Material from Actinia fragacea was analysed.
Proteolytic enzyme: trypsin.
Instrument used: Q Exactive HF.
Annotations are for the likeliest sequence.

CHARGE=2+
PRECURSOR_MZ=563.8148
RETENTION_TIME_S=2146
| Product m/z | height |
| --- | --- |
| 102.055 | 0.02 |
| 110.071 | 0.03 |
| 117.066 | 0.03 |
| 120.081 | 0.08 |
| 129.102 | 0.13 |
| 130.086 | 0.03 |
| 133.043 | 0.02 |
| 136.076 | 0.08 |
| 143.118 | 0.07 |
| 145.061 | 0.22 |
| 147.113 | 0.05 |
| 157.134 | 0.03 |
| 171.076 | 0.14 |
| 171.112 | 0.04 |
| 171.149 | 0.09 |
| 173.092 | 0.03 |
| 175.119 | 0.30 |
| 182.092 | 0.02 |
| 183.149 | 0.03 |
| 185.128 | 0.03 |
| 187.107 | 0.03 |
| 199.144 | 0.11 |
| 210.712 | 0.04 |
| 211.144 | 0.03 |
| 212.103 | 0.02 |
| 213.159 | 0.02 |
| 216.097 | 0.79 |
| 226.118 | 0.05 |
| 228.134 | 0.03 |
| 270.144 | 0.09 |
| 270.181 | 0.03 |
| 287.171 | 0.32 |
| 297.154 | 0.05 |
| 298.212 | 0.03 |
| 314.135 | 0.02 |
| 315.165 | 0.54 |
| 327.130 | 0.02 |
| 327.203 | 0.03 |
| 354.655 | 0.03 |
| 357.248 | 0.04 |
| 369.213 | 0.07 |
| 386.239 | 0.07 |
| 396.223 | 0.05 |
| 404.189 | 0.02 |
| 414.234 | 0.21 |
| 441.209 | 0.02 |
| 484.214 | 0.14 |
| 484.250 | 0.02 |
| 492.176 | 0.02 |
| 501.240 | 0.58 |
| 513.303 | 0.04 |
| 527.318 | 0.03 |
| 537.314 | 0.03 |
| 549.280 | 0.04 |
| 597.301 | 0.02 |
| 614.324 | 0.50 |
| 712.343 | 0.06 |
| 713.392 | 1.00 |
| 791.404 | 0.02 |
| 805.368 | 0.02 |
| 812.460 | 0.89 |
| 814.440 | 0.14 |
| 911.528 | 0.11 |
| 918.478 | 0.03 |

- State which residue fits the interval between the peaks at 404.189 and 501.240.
  It works out to 97.051, which fits proline (P) (residue mass 97.053).

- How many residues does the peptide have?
  11 amino acid residues.

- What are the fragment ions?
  [(175.12, "y1 +R"), (404.19, "y3 +ND"), (501.24, "y4 +P"), (614.32, "y5 +L"), (713.39, "y6 +V"), (812.46, "y7 +V"), (911.53, "y8 +V"), (145.06, "b2 +SG"), (216.10, "b3 +A"), (315.17, "b4 +V"), (414.23, "b5 +V"), (513.30, "b6 +V"), (484.21, "y4-NH3"), (597.30, "y5-NH3"), (297.15, "b4-H2O"), (396.22, "b5-H2O"), (117.07, "a2"), (287.17, "a4"), (386.24, "a5"), (143.12, "AV-CO internal"), (171.11, "AV internal"), (171.15, "VV-CO internal"), (183.15, "LP-CO internal"), (199.14, "VV internal"), (211.14, "LP internal"), (212.10, "PN internal"), (213.16, "VL internal"), (228.13, "GAV internal"), (270.18, "AVV internal"), (298.21, "VVV internal"), (327.13, "PND internal"), (327.20, "GAVV internal")]

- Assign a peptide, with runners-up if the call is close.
  SGAVVVLPNDR [confident, 99%]

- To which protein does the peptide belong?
  dCMP deaminase (LOC116286949, A0A6P8H219, Actinia tenebrosa), residues 87 to 97.

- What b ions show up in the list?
  b2, b3, b4, b5 and b6.

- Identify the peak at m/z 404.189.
  The identity of the m/z 404.189 peak is y3: the last 3 residues (NDR), charge 1+.

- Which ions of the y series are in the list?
  y1, y3, y4, y5, y6, y7 and y8.